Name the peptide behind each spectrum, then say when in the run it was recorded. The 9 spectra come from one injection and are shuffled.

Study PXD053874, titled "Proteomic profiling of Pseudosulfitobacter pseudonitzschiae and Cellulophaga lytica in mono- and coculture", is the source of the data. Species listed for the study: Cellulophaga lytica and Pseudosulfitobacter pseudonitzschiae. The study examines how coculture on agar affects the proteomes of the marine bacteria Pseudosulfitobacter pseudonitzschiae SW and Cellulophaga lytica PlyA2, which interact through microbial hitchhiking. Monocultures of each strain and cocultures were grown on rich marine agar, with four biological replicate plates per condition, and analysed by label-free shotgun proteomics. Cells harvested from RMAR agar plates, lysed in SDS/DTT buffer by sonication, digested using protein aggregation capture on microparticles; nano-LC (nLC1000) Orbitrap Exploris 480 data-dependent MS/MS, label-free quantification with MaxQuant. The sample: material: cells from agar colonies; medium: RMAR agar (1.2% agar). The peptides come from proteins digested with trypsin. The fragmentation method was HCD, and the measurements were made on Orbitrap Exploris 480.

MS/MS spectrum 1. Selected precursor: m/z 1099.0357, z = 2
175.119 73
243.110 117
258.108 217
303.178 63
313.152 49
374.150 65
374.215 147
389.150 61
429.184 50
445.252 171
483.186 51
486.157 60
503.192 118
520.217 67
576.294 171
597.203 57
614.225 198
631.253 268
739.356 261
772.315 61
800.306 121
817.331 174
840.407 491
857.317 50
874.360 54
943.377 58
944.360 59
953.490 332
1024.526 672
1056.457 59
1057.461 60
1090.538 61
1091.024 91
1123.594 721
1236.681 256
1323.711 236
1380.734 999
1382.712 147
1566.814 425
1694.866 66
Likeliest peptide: ADAMNQWGSIVALTYMAAQR (99%)
Fragment matches:
175.119 73 y1
243.110 117 NQ internal
258.108 217 b3
303.178 63 y2
313.152 49 ?
374.150 65 MNQ internal
374.215 147 y3
389.150 61 b4
429.184 50 ?
445.252 171 y4
483.186 51 ?
486.157 60 ?
503.192 118 b5
520.217 67 ?
576.294 171 y5
597.203 57 ?
614.225 198 b6-NH3
631.253 268 b6
739.356 261 y6
772.315 61 ?
800.306 121 b7-NH3
817.331 174 b7
840.407 491 y7
857.317 50 ?
874.360 54 b8
943.377 58 b9-H2O
944.360 59 b9-NH3
953.490 332 y8
1024.526 672 y9
1056.457 59 b10-H2O
1057.461 60 b10-H2O iso1
1090.538 61 ?
1091.024 91 ?
1123.594 721 y10
1236.681 256 y11
1323.711 236 y12
1380.734 999 y13
1382.712 147 ?
1566.814 425 y14
1694.866 66 y15
Eluted at 51.5 min

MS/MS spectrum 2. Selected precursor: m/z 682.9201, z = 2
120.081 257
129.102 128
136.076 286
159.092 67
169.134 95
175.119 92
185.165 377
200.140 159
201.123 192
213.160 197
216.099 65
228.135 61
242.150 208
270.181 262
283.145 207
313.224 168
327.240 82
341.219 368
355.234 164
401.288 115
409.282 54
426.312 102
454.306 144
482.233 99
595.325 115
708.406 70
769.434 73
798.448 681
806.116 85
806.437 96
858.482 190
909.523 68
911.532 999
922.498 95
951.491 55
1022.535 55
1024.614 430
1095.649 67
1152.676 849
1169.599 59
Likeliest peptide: VLGAILNPADLLR (99%)
Fragment matches:
120.081 257 ?
129.102 128 ?
136.076 286 ?
159.092 67 ?
169.134 95 ?
175.119 92 y1
185.165 377 a2
200.140 159 LN-CO internal
201.123 192 ?
213.160 197 b2
216.099 65 ?
228.135 61 LN internal
242.150 208 LGA internal
270.181 262 b3
283.145 207 ?
313.224 168 a4
327.240 82 ?
341.219 368 b4
355.234 164 LGAI internal
401.288 115 y3
409.282 54 ?
426.312 102 ?
454.306 144 b5
482.233 99 ?
595.325 115 ?
708.406 70 ?
769.434 73 ?
798.448 681 y7
806.116 85 ?
806.437 96 ?
858.482 190 ?
909.523 68 ?
911.532 999 y8
922.498 95 ?
951.491 55 ?
1022.535 55 ?
1024.614 430 y9
1095.649 67 y10
1152.676 849 y11
1169.599 59 ?
Probable co-eluting peptide: YFPVAWHAELSKEFANELLSYGR, charge 4, m/z 682.60; its peaks: 482.233 = y4, 595.325 = y5, 708.406 = y6, 951.491 = y8, 1022.535 = y9, 1169.599 = y10
Eluted at 44.7 min

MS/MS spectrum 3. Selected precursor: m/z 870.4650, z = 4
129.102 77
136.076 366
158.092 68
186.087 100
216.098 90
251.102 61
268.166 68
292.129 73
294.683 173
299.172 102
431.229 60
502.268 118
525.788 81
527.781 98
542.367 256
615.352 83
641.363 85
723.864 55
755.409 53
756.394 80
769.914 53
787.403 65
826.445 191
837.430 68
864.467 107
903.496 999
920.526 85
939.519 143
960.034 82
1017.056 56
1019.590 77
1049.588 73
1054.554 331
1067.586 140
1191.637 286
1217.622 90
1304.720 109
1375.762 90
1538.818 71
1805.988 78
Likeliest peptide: NAIKVDNALDYQTNIPGIYAIGDVNTYPGKLK (99%)
Fragment matches:
129.102 77 y1-H2O
136.076 366 imm Y
158.092 68 a2
186.087 100 b2
216.098 90 TN internal
251.102 61 ?
268.166 68 IPG internal
292.129 73 YQ internal
294.683 173 ?
299.172 102 b3
431.229 60 PGIY internal
502.268 118 PGIYA internal
525.788 81 ?
527.781 98 b10 2+
542.367 256 y5
615.352 83 PGIYAI internal
641.363 85 b6
723.864 55 b13 2+
755.409 53 b7
756.394 80 ?
769.914 53 y14 2+
787.403 65 ?
826.445 191 b8
837.430 68 b15 2+
864.467 107 ?
903.496 999 y17 2+
920.526 85 y8
939.519 143 b9
960.034 82 y18 2+
1017.056 56 y19 2+
1019.590 77 y9
1049.588 73 ?
1054.554 331 b10
1067.586 140 y20 2+
1191.637 286 y11
1217.622 90 b11
1304.720 109 y12
1375.762 90 y13
1538.818 71 y14
1805.988 78 y17
Eluted at 36.2 min

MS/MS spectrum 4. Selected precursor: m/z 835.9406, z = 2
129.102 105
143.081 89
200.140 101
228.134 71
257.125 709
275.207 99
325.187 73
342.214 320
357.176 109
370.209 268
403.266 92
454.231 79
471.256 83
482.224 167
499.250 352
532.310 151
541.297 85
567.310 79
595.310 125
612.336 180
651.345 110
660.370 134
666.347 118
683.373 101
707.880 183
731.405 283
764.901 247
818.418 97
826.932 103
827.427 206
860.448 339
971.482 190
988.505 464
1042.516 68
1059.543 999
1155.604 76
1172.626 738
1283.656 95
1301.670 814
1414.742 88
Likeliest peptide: AANIELAQEAQEQKK (99%)
Fragment matches:
129.102 105 y1-H2O
143.081 89 b2
200.140 101 NI-CO internal
228.134 71 NI internal
257.125 709 b3
275.207 99 y2
325.187 73 ?
342.214 320 a4
357.176 109 NIE internal
370.209 268 b4
403.266 92 y3
454.231 79 ?
471.256 83 a5
482.224 167 b5-NH3
499.250 352 b5
532.310 151 y4
541.297 85 ?
567.310 79 ?
595.310 125 b6-NH3
612.336 180 b6
651.345 110 ?
660.370 134 y5
666.347 118 b7-NH3
683.373 101 b7
707.880 183 y12 2+
731.405 283 y6
764.901 247 y13 2+
818.418 97 ?
826.932 103 p-H2O 2+
827.427 206 p-NH3 2+
860.448 339 y7
971.482 190 y8-NH3
988.505 464 y8
1042.516 68 y9-NH3
1059.543 999 y9
1155.604 76 y10-NH3
1172.626 738 y10
1283.656 95 y11-H2O
1301.670 814 y11
1414.742 88 y12
Eluted at 16.5 min

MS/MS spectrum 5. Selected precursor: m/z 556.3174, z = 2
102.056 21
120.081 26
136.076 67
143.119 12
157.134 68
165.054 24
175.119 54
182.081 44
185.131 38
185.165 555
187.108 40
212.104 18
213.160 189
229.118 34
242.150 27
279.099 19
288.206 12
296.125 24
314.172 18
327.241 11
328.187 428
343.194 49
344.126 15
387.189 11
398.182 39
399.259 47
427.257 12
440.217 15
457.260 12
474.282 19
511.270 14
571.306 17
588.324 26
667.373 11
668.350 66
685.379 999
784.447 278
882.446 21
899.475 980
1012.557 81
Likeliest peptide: VIDVPNWLR (99%)
Fragment matches:
102.056 21 ?
120.081 26 ?
136.076 67 ?
143.119 12 ?
157.134 68 ?
165.054 24 ?
175.119 54 y1
182.081 44 ?
185.131 38 ?
185.165 555 a2
187.108 40 ?
212.104 18 PN internal
213.160 189 b2
229.118 34 ID internal
242.150 27 ?
279.099 19 ?
288.206 12 y2
296.125 24 ?
314.172 18 ?
327.241 11 ?
328.187 428 b3
343.194 49 y5 2+
344.126 15 ?
387.189 11 ?
398.182 39 PNW internal
399.259 47 a4
427.257 12 b4
440.217 15 ?
457.260 12 y3-NH3
474.282 19 y3
511.270 14 PNWL internal
571.306 17 ?
588.324 26 y4
667.373 11 ?
668.350 66 y5-NH3
685.379 999 y5
784.447 278 y6
882.446 21 y7-NH3
899.475 980 y7
1012.557 81 y8
Eluted at 37.7 min

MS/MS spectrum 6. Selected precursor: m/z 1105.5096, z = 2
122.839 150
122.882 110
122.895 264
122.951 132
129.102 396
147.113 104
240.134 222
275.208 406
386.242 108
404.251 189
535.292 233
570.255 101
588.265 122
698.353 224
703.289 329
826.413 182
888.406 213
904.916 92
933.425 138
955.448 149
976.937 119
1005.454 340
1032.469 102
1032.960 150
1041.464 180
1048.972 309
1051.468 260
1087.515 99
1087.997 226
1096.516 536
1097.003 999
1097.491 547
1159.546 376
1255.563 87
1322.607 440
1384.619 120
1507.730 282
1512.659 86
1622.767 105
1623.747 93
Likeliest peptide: LSGSGGEDGKYGFEQYMEKK (99%)
Fragment matches:
122.839 150 ?
122.882 110 ?
122.895 264 ?
122.951 132 ?
129.102 396 y1-H2O
147.113 104 y1
240.134 222 b3-H2O
275.208 406 y2
386.242 108 y3-H2O
404.251 189 y3
535.292 233 y4
570.255 101 b7-H2O
588.265 122 b7
698.353 224 y5
703.289 329 b8
826.413 182 y6
888.406 213 b10
904.916 92 y15 2+
933.425 138 y16 2+
955.448 149 y7
976.937 119 y17 2+
1005.454 340 y18 2+
1032.469 102 b19 2+
1032.960 150 ?
1041.464 180 ?
1048.972 309 y19 2+
1051.468 260 b11
1087.515 99 ?
1087.997 226 ?
1096.516 536 p-H2O 2+
1097.003 999 p-NH3 2+
1097.491 547 ?
1159.546 376 y9
1255.563 87 b13
1322.607 440 y10
1384.619 120 b14
1507.730 282 y12
1512.659 86 b15
1622.767 105 y13
1623.747 93 ?
Eluted at 24.6 min

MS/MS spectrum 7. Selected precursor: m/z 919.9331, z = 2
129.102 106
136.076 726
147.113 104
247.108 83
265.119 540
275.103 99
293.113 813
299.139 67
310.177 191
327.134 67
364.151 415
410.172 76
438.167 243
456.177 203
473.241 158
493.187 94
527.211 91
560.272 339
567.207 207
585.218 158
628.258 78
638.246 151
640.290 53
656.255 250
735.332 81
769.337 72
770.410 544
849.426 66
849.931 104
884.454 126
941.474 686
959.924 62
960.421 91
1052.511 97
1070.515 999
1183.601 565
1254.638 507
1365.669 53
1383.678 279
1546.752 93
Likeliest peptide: EYYEAIEGNPLSYYK (99%)
Fragment matches:
129.102 106 y1-H2O
136.076 726 imm Y
147.113 104 y1
247.108 83 ?
265.119 540 a2
275.103 99 b2-H2O
293.113 813 b2
299.139 67 YY-CO internal
310.177 191 y2
327.134 67 YY internal
364.151 415 YEA internal
410.172 76 ?
438.167 243 b3-H2O
456.177 203 b3
473.241 158 y3
493.187 94 ?
527.211 91 YYEA internal
560.272 339 y4
567.207 207 b4-H2O
585.218 158 b4
628.258 78 a5
638.246 151 b5-H2O
640.290 53 ?
656.255 250 b5
735.332 81 ?
769.337 72 b6
770.410 544 y6
849.426 66 ?
849.931 104 ?
884.454 126 y7
941.474 686 y8
959.924 62 ?
960.421 91 ?
1052.511 97 y9-H2O
1070.515 999 y9
1183.601 565 y10
1254.638 507 y11
1365.669 53 y12-H2O
1383.678 279 y12
1546.752 93 y13
Eluted at 34.7 min

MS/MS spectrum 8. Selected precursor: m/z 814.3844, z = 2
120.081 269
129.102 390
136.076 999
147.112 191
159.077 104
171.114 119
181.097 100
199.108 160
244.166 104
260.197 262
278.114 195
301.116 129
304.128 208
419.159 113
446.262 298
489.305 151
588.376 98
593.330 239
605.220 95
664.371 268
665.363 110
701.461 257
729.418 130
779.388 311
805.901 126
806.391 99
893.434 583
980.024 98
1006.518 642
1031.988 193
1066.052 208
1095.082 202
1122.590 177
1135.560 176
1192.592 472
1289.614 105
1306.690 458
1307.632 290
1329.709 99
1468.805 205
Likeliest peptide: GTYNGELNDAFGELK (99%)
Fragment matches:
120.081 269 imm F
129.102 390 y1-H2O
136.076 999 imm Y
147.112 191 y1
159.077 104 b2
171.114 119 ?
181.097 100 ?
199.108 160 ?
244.166 104 ?
260.197 262 y2
278.114 195 YN internal
301.116 129 NGE internal
304.128 208 b3-H2O
419.159 113 b4-NH3
446.262 298 y4
489.305 151 ?
588.376 98 ?
593.330 239 y5
605.220 95 b6-NH3
664.371 268 y6
665.363 110 ?
701.461 257 ?
729.418 130 ?
779.388 311 y7
805.901 126 ?
806.391 99 ?
893.434 583 y8
980.024 98 ?
1006.518 642 y9
1031.988 193 ?
1066.052 208 ?
1095.082 202 ?
1122.590 177 ?
1135.560 176 y10
1192.592 472 y11
1289.614 105 y12-NH3
1306.690 458 ?
1307.632 290 ?
1329.709 99 ?
1468.805 205 ?
Eluted at 32.5 min

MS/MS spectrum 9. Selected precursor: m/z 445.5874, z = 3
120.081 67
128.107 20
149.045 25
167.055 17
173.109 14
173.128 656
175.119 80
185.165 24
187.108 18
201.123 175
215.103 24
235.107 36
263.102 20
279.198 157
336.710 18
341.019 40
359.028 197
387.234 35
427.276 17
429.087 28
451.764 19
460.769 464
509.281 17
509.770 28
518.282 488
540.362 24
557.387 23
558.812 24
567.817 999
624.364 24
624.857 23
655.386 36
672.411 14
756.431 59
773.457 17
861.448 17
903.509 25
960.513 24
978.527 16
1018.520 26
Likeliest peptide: SLVDFTDLLRR (99%)
Fragment matches:
120.081 67 imm F
128.107 20 ?
149.045 25 ?
167.055 17 ?
173.109 14 ?
173.128 656 a2
175.119 80 y1
185.165 24 ?
187.108 18 VD-CO internal
201.123 175 b2
215.103 24 VD internal
235.107 36 DF-CO internal
263.102 20 DF internal
279.198 157 y4 2+
336.710 18 y5 2+
341.019 40 ?
359.028 197 ?
387.234 35 y6 2+
427.276 17 y3-NH3
429.087 28 ?
451.764 19 y7-H2O 2+
460.769 464 y7 2+
509.281 17 y8-H2O 2+
509.770 28 y8-NH3 2+
518.282 488 y8 2+
540.362 24 y4-NH3
557.387 23 y4
558.812 24 y9-H2O 2+
567.817 999 y9 2+
624.364 24 y10 2+
624.857 23 ?
655.386 36 y5-NH3
672.411 14 y5
756.431 59 y6-NH3
773.457 17 y6
861.448 17 ?
903.509 25 y7-NH3
960.513 24 ?
978.527 16 ?
1018.520 26 ?
Eluted at 40.4 min